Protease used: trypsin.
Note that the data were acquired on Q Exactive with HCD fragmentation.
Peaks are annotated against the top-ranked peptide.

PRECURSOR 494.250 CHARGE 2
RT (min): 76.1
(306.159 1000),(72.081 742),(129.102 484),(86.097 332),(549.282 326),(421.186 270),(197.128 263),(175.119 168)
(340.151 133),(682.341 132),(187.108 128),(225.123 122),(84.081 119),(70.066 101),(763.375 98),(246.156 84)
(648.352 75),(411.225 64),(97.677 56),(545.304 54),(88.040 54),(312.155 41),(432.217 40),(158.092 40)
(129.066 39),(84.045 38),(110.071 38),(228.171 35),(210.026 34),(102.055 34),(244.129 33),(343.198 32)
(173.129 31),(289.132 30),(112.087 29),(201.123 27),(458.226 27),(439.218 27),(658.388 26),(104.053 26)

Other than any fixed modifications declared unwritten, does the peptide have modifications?
Yes, namely cyclisation to pyroglutamate on the N-terminus.

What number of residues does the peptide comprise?
Number of residues: 8.

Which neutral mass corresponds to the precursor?
It is 986.485 Da, since (m/z − 1.00728) × 2 gives that value.

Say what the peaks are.
175.119 is y1 | 306.159 is y2 | 421.186 is y3 | 549.282 is y4 | 648.352 is y5 | 763.375 is y6 | 225.123 is b2 | 340.151 is b3 | 439.218 is b4 | 682.341 is b6 | 158.092 is y1-17 | 289.132 is y2-17 | 84.045 is a1 | 197.128 is a2 | 312.155 is a3 | 411.225 is a4 | 228.171 is internal VK | 244.129 is internal KD | 343.198 is internal DVK | 458.226 is internal DVKD | 72.081 is immonium V | 84.081 is immonium K-17 | 86.097 is immonium L/I | 88.040 is immonium D | 104.053 is immonium M | 112.087 is immonium R-17

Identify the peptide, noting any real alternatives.
* (pyro)-QIDVKDMR, secure